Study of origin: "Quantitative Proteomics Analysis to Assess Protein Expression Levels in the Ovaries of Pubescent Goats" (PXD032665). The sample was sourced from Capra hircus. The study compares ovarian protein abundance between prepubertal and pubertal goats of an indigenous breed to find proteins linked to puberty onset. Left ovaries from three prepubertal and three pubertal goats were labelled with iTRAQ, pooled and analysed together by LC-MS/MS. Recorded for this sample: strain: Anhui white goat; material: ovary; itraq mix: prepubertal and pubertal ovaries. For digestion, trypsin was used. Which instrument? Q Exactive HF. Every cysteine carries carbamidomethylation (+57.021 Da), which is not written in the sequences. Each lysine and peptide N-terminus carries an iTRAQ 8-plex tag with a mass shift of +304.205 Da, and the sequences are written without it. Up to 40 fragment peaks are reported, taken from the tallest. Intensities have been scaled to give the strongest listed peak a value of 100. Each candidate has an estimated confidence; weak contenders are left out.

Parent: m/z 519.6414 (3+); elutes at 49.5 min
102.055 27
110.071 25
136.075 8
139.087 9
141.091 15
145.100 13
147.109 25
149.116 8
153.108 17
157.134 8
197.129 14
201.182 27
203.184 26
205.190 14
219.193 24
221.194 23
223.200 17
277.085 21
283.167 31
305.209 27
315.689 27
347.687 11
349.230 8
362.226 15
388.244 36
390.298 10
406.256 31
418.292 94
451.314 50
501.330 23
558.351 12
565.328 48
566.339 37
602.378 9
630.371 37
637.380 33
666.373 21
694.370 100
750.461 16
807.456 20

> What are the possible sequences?
LM[+15.9949]EILADK (99%)

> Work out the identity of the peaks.
451.314 is y1 | 566.339 is y2 | 637.380 is y3 | 750.461 is y4 | 418.292 is b1 | 565.328 is b2 | 694.370 is b3 | 807.456 is b4 | 501.330 is b2-CH4SO | 630.371 is b3-CH4SO | 390.298 is a1 | 666.373 is a3 | 277.085 is int. M[+15.9949]E | 102.055 is imm(E) | 305.209 is whole tag

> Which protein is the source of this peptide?
Ribosome-binding protein 1 (RRBP1, A0A452FQ35), residues 821 to 828.

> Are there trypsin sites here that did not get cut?
No, none.